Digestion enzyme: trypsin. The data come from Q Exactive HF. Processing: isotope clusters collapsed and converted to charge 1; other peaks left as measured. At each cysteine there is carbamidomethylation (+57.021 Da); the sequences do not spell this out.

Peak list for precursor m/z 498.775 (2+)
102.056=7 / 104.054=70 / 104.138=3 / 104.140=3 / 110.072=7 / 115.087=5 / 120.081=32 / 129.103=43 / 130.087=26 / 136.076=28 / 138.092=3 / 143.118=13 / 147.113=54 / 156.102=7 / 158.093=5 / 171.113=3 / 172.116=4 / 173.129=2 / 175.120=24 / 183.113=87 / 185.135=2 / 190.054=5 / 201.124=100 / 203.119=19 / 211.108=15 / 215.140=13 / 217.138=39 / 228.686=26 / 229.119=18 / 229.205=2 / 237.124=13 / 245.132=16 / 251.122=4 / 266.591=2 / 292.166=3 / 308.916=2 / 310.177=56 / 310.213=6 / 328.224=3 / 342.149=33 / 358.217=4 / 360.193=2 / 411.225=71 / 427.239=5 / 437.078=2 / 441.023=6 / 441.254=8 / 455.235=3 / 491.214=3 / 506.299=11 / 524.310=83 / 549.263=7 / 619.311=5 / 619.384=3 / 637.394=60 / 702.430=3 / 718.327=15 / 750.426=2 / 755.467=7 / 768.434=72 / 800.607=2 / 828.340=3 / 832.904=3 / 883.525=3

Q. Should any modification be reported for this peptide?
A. Nope.

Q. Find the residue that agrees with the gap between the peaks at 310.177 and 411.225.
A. Observed difference: 101.048. Matching residue: threonine (T). Residue mass: 101.048.

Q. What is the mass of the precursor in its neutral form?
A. A neutral mass of 995.535 Da follows from (m/z − 1.00728) × 2.

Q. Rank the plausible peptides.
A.
1) EVMLLTYK (confidence 0.99)

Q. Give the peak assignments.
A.
201.124 → a2
524.310 → y4
768.434 → y6
411.225 → y3
104.054 → immonium M
637.394 → y5
310.177 → y2
147.113 → y1
129.103 → y1-H2O
217.138 → internal ML-CO
342.149 → b3-H2O
136.076 → immonium Y
130.087 → y1-NH3
229.119 → b2
245.132 → internal ML
211.108 → b2-H2O
215.140 → internal LT
506.299 → y4-H2O
102.056 → a1
310.213 → internal LLT-H2O
358.217 → internal MLL
619.384 → y5-H2O
455.235 → b4-H2O
292.166 → y2-H2O
328.224 → internal LLT
750.426 → y6-H2O